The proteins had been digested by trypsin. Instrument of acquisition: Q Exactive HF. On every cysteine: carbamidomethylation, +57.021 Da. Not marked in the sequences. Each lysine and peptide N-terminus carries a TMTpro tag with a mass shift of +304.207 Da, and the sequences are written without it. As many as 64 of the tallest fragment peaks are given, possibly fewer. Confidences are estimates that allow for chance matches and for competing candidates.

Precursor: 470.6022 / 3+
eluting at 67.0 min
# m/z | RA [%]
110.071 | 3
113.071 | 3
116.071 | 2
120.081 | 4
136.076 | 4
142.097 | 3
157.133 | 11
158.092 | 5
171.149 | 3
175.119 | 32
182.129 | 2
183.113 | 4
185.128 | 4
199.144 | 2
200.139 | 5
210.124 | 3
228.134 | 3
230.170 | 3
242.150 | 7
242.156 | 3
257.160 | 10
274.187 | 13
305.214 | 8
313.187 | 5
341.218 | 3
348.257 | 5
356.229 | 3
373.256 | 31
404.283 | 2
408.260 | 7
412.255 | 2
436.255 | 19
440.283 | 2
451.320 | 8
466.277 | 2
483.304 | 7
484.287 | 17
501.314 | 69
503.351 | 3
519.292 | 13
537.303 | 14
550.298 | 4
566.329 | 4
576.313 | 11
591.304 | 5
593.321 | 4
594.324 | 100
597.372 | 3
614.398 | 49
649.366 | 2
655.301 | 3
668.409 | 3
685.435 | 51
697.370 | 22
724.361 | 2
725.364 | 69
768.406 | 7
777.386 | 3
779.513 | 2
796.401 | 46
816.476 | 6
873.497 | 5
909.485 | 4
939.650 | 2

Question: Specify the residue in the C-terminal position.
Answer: R (arginine).

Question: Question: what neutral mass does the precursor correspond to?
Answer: It comes to 1408.785 Da, via (m/z − 1.00728) × 3.

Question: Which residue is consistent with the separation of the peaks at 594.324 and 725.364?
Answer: Delta = 131.040; match: methionine (M) (residue mass 131.040).

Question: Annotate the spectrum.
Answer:
mz,ion
157.133,AL-CO internal
158.092,y(1)-NH3
171.149,VV-CO internal
175.119,y(1)
185.128,AL internal
199.144,VV internal
200.139,QV-CO internal
228.134,QV internal
242.150,LQ internal
257.160,y(2)-NH3
274.187,y(2)
305.214,whole tag
313.187,ALQ internal
341.218,LQV internal
356.229,y(3)-NH3
373.256,y(3)
408.260,a(1)
412.255,ALQV internal
436.255,b(1)
440.283,LQVV internal
483.304,y(4)-H2O
484.287,y(4)-NH3
501.314,y(4)
519.292,b(2)-H2O
537.303,b(2)
566.329,a(3)
576.313,b(3)-H2O
594.324,b(3)
597.372,y(5)-NH3
614.398,y(5)
668.409,y(6)-NH3
685.435,y(6)
697.370,a(4)
725.364,b(4)
768.406,a(5)
796.401,b(5)
816.476,y(7)
873.497,y(8)
909.485,b(6)

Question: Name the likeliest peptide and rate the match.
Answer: {"MTGMALQVVR": "99%"}